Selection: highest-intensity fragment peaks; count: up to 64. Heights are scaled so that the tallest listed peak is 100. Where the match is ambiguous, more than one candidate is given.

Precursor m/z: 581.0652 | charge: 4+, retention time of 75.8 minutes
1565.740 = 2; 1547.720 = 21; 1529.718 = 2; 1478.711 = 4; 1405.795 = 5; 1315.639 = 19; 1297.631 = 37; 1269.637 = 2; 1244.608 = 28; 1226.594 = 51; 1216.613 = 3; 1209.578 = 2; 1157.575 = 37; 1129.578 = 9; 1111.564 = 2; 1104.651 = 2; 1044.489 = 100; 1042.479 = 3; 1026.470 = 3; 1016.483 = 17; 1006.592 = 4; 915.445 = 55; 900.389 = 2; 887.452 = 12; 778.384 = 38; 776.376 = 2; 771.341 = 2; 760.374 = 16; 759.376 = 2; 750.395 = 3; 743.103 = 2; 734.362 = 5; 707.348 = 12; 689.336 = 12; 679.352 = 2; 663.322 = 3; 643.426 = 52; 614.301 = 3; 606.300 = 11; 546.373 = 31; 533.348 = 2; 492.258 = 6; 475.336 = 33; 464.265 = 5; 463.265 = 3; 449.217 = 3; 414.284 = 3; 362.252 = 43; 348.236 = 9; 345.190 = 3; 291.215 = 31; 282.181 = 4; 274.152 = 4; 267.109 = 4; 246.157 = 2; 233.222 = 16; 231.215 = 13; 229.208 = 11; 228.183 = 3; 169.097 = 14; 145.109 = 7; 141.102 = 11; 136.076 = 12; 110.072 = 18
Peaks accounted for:
- imm. H, 110.072
- imm. Y, 136.076
- int. PA-28, 141.102
- intact tag, 145.109
- int. PA, 169.097
- a1, 246.157
- int. HE, 267.109
- b1, 274.152
- int. LPA, 282.181
- y1, 291.215
- b2, 345.190
- y2, 362.252
- b7-18^2+, 449.217
- a3, 464.265
- y3, 475.336
- b3, 492.258
- y4, 546.373
- b4, 606.300
- y5, 643.426
- a5, 679.352
- b5-18, 689.336
- b5, 707.348
- a6, 750.395
- b6-18, 760.374
- b6, 778.384
- a7, 887.452
- b7, 915.445
- b8-18, 1026.470
- b8, 1044.489
- a9, 1129.578
- b9, 1157.575
- a10, 1216.613
- b10-18, 1226.594
- b10, 1244.608
- b11-18, 1297.631
- b11, 1315.639
- b12, 1478.711
- b13-18, 1547.720
- b13, 1565.740
Best match: [iTRAQ4plex]-EAFNTAHEISAYSLPALAK[iTRAQ4plex]
Probability: 99%
Could also be: none found
Elemental formula: C100[13C]6H165N25[15N]2O31 | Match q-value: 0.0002 | From protein: Enoyl-[acyl-carrier-protein] reductase [NADH] (fabI, A0A1D3INF0) | Residues: 111-129 | Order not fixed by the main ion series: none

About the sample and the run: This one is from Neisseria gonorrhoeae. The sample: material: cells; medium: GC agar; time: 20 h growth; extract: whole-cell lysate, tryptic peptides; itraq channels: reference strain ATCC 49226 (114) and three cephalosporin-resistant clinical isolates (115, 116, 117). Protein cleavage by trypsin. Recorded on Q Exactive.